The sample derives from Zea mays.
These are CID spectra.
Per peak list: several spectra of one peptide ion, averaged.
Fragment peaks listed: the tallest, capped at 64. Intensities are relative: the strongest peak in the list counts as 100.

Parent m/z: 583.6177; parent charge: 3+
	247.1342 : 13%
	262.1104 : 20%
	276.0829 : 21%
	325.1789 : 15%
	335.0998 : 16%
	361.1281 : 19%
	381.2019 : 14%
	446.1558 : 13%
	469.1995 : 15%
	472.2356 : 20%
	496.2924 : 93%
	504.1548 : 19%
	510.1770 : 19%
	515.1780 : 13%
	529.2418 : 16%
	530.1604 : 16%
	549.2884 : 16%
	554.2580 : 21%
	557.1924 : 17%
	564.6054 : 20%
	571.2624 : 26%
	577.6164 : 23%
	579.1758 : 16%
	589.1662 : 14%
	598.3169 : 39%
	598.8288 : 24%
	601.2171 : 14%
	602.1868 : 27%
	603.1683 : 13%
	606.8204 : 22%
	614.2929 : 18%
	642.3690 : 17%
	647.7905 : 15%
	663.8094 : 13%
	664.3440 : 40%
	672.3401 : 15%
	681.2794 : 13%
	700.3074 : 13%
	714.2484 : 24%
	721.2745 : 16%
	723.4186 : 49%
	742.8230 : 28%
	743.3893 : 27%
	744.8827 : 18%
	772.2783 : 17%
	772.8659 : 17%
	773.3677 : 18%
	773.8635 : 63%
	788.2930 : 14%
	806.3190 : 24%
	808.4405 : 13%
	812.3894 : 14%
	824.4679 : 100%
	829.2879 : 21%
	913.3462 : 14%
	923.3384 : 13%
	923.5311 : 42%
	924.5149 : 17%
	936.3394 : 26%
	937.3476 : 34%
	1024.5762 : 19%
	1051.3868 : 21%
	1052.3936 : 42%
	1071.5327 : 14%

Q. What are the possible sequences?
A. GFGC(cam)DSTTVTNILAHR [99%]

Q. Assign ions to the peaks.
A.
y4	496.2924
y6	723.4186
y7	824.4679
y8	923.5311
y9	1024.5762
y12^2	664.3440
y14^2	772.8659
y15^3	564.6054
b3	262.1104
y11-17^2	598.3169
y11-17^2 iso1	598.8288
y14^2 iso1	773.3677